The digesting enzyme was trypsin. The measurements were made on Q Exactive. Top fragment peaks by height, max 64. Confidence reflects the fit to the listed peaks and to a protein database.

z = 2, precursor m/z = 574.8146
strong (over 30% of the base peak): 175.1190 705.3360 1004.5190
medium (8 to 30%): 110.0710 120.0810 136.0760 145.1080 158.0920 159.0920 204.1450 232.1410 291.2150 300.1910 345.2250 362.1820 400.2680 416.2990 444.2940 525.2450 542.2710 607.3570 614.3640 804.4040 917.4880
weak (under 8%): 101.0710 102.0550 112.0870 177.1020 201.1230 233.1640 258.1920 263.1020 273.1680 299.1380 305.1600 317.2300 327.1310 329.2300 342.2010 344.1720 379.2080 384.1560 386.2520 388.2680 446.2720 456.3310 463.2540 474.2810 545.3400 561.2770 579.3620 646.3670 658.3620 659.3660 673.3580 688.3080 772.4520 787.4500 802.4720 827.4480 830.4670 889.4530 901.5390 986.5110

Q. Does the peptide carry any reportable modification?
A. Yes, this peptide has an iTRAQ 4-plex tag on the N-terminus.

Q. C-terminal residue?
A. R (arginine).

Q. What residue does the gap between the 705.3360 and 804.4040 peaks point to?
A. Difference 99.0680, in line with valine (V) (residue mass 99.0684).

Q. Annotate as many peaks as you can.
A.
y1: 175.1190
y3: 379.2080
y4: 542.2710
y5: 705.3360
y6: 804.4040
y7: 917.4880
b1: 232.1410
b2: 345.2250
b3: 444.2940
b4: 607.3570
b6: 827.4480
y1-NH3: 158.0920
y2-NH3: 305.1600
y3-NH3: 362.1820
y4-NH3: 525.2450
y5-NH3: 688.3080
a1: 204.1450
a2: 317.2300
a3: 416.2990
a4: 579.3620
int(YY-CO): 299.1380
int(YY): 327.1310
int(YYG): 384.1560
immonium R-NH3: 112.0870
immonium F: 120.0810
immonium Y: 136.0760
whole tag: 145.1080

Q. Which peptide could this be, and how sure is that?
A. [iTRAQ4plex]-SLVYYGFR (0.99)

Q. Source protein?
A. Long-chain fatty acid transport protein 4 (Slc27a4, Q91VE0), residues 268 to 275.

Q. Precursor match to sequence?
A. With a calculated m/z of 574.8147, the error comes to -0.1 ppm.

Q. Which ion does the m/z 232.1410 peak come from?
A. At m/z 232.1410: b1, corresponding to the first residue (S), charge 1+.